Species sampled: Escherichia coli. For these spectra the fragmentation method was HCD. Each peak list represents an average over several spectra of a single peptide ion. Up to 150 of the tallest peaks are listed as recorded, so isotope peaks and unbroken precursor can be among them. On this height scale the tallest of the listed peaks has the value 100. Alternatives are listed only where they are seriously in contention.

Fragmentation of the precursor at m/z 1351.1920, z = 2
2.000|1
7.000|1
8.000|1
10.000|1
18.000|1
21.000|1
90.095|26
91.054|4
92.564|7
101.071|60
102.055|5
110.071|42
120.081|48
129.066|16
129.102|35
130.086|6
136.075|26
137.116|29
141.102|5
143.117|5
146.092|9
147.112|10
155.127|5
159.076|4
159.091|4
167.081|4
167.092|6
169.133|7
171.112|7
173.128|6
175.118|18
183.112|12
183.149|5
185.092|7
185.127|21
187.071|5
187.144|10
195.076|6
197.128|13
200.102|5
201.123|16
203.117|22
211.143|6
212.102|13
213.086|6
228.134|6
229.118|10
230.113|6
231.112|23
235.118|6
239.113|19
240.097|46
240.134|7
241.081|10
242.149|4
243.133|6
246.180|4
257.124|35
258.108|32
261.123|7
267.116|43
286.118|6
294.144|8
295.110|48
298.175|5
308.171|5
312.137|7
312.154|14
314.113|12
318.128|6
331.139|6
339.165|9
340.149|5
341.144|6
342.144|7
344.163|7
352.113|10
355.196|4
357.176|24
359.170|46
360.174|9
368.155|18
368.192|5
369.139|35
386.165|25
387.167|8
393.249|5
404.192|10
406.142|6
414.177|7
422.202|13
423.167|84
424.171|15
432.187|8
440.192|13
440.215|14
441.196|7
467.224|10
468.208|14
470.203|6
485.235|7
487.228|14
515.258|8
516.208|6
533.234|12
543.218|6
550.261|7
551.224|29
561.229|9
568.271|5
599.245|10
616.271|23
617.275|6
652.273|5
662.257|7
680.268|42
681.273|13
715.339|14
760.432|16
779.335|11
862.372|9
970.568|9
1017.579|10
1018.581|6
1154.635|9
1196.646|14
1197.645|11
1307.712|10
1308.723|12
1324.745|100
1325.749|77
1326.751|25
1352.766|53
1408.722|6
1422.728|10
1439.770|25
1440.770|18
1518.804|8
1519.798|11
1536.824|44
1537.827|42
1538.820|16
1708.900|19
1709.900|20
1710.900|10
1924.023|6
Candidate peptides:
* M[Oxidation]FQQEVTITAPN[Deamidated]GLHTRPAAQFVK, probability 0.99
PTMs: oxidation on M1 and deamidation on N12; Molecular formula: C120H189N33O36S; Calculated mass: 2700.3694 Da; Bond coverage: 15 of 23; Organism: Escherichia coli
Peak annotations: imm Q 101.071; imm E 102.055; imm H 110.071; imm F 120.081; y1-18 129.102; y1-17 130.086; y1 147.112; b2-64 231.112; PAA internal 240.134; y2 246.180; a2 267.116; b2 295.110; GLH internal 308.171; QEV-18 internal 339.165; APN[Deamidated]G internal 341.144; QEV internal 357.176; b3-64 359.170; b3-64 M+1 360.174; QQE-18 internal 368.155; PAAQ internal 368.192; QQE internal 386.165; QQE internal M+1 387.167; y3 393.249; FQQ internal 404.192; b3-17 406.142; b3 423.167; b3 M+1 424.171; QQEV internal 485.235; b4-64 487.228; PAAQF internal 515.258; FQQE internal 533.234; b4 551.224; b5-64 616.271; b5-64 M+1 617.275; a5 652.273; b5-18 662.257; b5 680.268; b5 M+1 681.273; b6-64 715.339; y7 760.432; b6 779.335; b7-18 862.372; y9 1017.579; y9 M+1 1018.581; y10 1154.635; y12-17 1307.712; y12-17 M+1 1308.723; y12 1324.745; y12 M+1 1325.749; y12 M+2 1326.751; y13 1439.770; y13 M+1 1440.770; y14-18 1518.804; y14-17 1519.798; y14 1536.824; y14 M+1 1537.827; y14 M+2 1538.820; y16 1708.900; y16 M+1 1709.900; y16 M+2 1710.900